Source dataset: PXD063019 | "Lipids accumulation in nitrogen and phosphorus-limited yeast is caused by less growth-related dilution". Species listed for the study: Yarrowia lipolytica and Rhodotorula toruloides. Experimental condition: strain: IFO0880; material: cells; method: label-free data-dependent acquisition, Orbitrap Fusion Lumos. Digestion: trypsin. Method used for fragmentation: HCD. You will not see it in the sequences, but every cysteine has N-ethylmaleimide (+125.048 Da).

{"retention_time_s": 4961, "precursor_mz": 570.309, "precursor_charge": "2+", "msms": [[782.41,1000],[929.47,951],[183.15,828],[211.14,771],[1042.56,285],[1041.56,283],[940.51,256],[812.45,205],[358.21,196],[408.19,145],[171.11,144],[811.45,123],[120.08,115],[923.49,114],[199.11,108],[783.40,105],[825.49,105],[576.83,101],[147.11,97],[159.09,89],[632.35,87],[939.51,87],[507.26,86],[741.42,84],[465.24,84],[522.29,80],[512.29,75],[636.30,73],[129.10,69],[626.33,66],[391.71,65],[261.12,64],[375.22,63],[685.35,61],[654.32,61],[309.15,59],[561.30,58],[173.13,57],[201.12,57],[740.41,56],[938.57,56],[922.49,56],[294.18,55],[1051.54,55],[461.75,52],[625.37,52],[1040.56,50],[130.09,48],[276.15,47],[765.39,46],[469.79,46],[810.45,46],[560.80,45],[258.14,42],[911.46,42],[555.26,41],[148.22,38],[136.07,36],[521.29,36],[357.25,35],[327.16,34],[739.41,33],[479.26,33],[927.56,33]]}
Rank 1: PLFPYFVEK - 99%
PTMs: none | Calculated mass: 1138.6063 Da | Matched intensity: 63% | Backbone bonds with an ion: 8 of 8 | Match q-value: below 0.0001 | Neutral mass: 1138.603 Da | Residues the ladder does not order: none
Assigned peaks:
120.08	immonium F
129.10	y1-H2O
130.09	y1-NH3
136.07	immonium Y
147.11	y1
183.15	a2
211.14	b2
258.14	y2-H2O
261.12	internal PY
276.15	y2
358.21	b3
375.22	y3
391.71	y6 2+
408.19	internal FPY
465.24	y7 2+
507.26	internal PYFV
522.29	y4
555.26	internal FPYF
636.30	internal PYFVE
685.35	y5
765.39	b6
782.41	y6
911.46	y7-H2O
929.47	y7
1042.56	y8